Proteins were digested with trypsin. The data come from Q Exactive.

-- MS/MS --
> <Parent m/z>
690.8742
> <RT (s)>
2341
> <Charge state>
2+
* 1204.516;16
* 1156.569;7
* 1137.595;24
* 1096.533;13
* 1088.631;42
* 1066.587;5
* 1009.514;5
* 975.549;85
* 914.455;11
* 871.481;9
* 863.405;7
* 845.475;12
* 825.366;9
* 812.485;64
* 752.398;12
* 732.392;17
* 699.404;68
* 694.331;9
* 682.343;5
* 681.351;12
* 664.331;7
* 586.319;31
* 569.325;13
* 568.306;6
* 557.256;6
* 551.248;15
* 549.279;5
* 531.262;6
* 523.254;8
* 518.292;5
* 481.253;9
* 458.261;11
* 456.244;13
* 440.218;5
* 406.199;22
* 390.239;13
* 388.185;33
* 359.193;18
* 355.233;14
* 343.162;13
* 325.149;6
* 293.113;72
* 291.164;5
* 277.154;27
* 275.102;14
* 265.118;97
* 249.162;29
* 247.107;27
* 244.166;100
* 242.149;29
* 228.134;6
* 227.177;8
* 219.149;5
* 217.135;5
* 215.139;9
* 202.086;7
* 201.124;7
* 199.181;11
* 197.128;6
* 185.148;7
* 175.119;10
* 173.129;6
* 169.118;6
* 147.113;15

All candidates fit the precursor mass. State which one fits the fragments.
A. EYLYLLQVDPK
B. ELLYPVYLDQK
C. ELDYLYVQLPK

A. Ion matches (b and y): 12 for A, 1 for B and 3 for C.

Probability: 99%
Annotated peaks: 147.113: y1, 244.166: y2, 359.193: y3, 458.261: y4, 586.319: y5, 699.404: y6, 812.485: y7, 975.549: y8, 1088.631: y9, 293.113: b2, 406.199: b3, 682.343: b5, 568.306: y5-H2O, 275.102: b2-H2O, 388.185: b3-H2O, 551.248: b4-H2O, 664.331: b5-H2O, 265.118: a2, 199.181: internal-LL-CO, 227.177: internal-LL, 228.134: internal-QV, 242.149: internal-LQ, 249.162: internal-YL-CO, 277.154: internal-YL, 343.162: internal-QVD, 355.233: internal-LLQ, 390.239: internal-LYL, 440.218: internal-YLY, 456.244: internal-LQVD